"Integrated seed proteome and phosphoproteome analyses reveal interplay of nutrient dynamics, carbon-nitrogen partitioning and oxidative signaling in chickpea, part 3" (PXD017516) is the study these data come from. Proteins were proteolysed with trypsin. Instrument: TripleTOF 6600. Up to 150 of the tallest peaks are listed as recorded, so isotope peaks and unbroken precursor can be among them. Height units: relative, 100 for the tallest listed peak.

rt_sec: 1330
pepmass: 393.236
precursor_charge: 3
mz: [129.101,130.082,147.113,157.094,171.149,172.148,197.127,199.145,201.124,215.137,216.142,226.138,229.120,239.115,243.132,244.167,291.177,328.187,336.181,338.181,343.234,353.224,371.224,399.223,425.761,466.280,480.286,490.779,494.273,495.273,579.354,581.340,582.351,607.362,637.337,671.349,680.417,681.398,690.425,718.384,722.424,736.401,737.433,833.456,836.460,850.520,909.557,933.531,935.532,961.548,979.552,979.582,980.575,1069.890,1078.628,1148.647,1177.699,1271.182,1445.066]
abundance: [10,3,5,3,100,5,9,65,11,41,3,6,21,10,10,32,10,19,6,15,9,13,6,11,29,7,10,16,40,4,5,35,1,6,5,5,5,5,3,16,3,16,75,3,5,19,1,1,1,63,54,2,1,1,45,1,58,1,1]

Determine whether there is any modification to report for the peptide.
No, nothing to report.

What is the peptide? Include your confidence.
VVELGVTHVPK
ID confidence: 0.99

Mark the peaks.
147.11 y1, 244.17 y2, 343.23 y3, 480.29 y4, 581.34 y5, 291.18 y5^2+, 680.42 y6, 737.43 y7, 850.52 y8, 425.76 y8^2+, 979.55 y9, 1078.63 y10, 199.15 b2, 328.19 b3, 129.10 y1-18, 961.55 y9-18, 579.35 b6-18, 171.15 a2, 1177.70 prec, 201.12 int. VT, 229.12 int. VE, 239.12 int. TH, 243.13 int. EL, 338.18 int. VTH, 399.22 int. VELG

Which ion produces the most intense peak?
It is a2 at m/z 171.149: the first 2 residues (VV), charge 1+, minus CO.

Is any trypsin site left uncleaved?
Zero.